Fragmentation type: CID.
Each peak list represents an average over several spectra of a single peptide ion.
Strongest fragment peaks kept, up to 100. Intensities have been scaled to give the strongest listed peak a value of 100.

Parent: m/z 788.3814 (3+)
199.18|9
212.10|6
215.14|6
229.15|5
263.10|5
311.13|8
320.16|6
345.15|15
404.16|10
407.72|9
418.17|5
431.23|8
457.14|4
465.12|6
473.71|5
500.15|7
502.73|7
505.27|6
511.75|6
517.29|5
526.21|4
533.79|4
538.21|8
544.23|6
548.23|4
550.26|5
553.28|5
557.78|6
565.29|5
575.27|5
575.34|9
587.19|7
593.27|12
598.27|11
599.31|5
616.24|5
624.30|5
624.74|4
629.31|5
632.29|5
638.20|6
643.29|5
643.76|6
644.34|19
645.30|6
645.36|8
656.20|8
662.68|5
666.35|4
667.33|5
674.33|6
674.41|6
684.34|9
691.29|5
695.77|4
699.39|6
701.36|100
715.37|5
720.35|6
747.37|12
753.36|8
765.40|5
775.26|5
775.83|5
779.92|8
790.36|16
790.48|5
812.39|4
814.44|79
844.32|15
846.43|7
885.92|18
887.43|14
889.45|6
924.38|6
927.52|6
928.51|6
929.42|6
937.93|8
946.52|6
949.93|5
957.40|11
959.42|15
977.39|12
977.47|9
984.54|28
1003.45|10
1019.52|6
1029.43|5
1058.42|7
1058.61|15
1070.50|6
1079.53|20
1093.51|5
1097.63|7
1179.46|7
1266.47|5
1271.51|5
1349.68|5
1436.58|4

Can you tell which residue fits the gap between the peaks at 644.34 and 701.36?
For a gap of 57.02, the match is glycine (G), with residue mass 57.02.

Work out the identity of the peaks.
{"431.23": "y3", "644.34": "y5", "701.36": "y6", "814.44": "y7", "407.72": "y7(2+)", "927.52": "y8", "984.54": "y9", "1097.63": "y10", "885.92": "y17(2+)", "345.15": "b3", "593.27": "b5", "977.39": "b9", "1179.46": "b11", "1266.47": "b12", "1436.58": "b14", "684.34": "y6-NH3", "1093.51": "y21-NH3(2+)", "575.27": "b5-H2O", "320.16": "int(AFT)", "500.15": "int(PN(+0.98)GDD)", "587.19": "int(PN(+0.98)GDDS)", "928.51": "y8 iso1"}

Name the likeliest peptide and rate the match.
#1 C(+57.02)LAFTPN(+0.98)GDDSSLGIIGNVQQR (0.99)

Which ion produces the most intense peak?
What appears at m/z 701.36 is y6, namely the last 6 residues (GNVQQR), charge 1+.

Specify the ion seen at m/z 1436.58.
m/z 1436.58 is due to b14, that is, the first 14 residues (CLAFTPNGDDSSLG), charge 1+.